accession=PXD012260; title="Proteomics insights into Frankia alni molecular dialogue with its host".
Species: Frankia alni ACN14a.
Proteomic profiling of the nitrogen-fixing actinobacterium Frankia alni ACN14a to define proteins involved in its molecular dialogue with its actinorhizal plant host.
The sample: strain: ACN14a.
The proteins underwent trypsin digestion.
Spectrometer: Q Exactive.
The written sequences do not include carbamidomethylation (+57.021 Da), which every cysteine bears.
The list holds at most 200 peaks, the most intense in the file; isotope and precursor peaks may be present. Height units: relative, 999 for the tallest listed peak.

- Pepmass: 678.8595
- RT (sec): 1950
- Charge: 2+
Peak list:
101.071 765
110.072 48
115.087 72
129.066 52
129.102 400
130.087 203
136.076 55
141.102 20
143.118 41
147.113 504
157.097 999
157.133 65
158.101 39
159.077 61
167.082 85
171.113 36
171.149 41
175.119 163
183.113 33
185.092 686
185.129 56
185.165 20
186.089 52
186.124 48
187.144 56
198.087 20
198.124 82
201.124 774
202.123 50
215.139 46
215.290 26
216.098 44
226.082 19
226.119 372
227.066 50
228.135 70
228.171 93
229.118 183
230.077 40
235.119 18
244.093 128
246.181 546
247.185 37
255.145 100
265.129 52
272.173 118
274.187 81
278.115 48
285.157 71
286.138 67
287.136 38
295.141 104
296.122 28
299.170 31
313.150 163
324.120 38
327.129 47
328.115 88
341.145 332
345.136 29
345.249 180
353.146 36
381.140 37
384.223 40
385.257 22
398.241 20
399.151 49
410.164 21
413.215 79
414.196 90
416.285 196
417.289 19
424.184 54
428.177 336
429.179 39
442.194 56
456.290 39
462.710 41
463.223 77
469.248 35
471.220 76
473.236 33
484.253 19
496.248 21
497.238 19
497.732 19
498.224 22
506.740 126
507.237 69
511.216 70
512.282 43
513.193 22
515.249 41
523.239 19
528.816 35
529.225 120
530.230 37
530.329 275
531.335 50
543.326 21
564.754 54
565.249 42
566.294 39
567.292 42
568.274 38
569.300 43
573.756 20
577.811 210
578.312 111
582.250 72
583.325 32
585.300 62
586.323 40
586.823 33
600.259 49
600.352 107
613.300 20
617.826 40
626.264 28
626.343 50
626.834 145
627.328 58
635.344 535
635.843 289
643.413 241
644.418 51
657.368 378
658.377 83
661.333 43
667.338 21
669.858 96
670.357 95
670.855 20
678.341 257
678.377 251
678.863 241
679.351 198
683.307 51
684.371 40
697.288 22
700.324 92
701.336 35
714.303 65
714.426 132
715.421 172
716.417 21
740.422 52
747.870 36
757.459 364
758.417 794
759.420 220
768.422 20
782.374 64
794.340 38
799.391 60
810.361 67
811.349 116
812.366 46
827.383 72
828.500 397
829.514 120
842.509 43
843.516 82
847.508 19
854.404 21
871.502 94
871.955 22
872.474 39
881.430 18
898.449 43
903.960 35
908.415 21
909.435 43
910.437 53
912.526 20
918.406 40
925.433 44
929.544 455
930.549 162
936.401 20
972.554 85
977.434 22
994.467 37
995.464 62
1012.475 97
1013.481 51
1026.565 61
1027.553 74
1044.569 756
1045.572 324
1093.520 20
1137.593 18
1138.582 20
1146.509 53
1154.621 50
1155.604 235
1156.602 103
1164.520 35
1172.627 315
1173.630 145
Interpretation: SPQDTANLNAVVK
Probability: 0.99
Competing matches: none
Explained intensity: 61%
Bond coverage: 12 of 12
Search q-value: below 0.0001
Protein's organism: Frankia alni
Residues whose order the peaks leave open: none
Identified fragments:
mz,ion
101.071,imm. Q
129.102,y1-H2O
130.087,y1-NH3
143.118,AV-CO internal
147.113,y1
157.097,a2
158.101,a2 isotope
167.082,b2-H2O
171.113,AV internal
185.092,b2
186.089,AN internal
198.124,PQ-CO internal
216.098,QD-CO internal
226.119,PQ internal
228.135,NL internal
228.171,y2-H2O
244.093,QD internal
246.181,y2
247.185,y2 isotope
285.157,a3
287.136,TAN internal
295.141,b3-H2O
296.122,b3-NH3
299.170,ANL internal
313.150,b3
341.145,PQD internal
345.249,y3
384.223,NAVV internal
398.241,LNAV internal
410.164,b4-H2O
413.215,ANLN internal
416.285,y4
417.289,y4 isotope
428.177,b4
429.179,b4 isotope
442.194,PQDT internal
511.216,b5-H2O
529.225,b5
530.230,b5 isotope
530.329,y5
531.335,y5 isotope
577.811,y11-H2O(2+)
578.312,y11-H2O(2+) isotope
582.250,b6-H2O
600.259,b6
626.343,y12-H2O(2+)
626.834,y12-NH3(2+)
635.344,y12(2+)
635.843,y12(2+) isotope
643.413,y6
644.418,y6 isotope
669.858,precursor-H2O(2+)
670.357,precursor-H2O(2+) isotope
670.855,precursor-H2O(2+) 2nd isotope
678.863,precursor(2+)
714.303,b7
757.459,y7
799.391,a8
810.361,b8-NH3
827.383,b8
828.500,y8
929.544,y9
930.549,y9 isotope
994.467,b10-H2O
1012.475,b10
1013.481,b10 isotope
1026.565,y10-H2O
1044.569,y10
1045.572,y10 isotope
1093.520,b11-H2O
1154.621,y11-H2O
1155.604,y11-NH3
1156.602,y11-NH3 isotope
1172.627,y11
1173.630,y11 isotope
Another precursor seems to contribute: DLGTGKEQSM(ox)TITGGSALPR [z=3] - y1 175.119, b2 229.118, y2 272.173, b3 286.138, y3 385.257, y4 456.290, y5 543.326, y7 657.368, y8 758.417, y9 871.502, b11 1164.520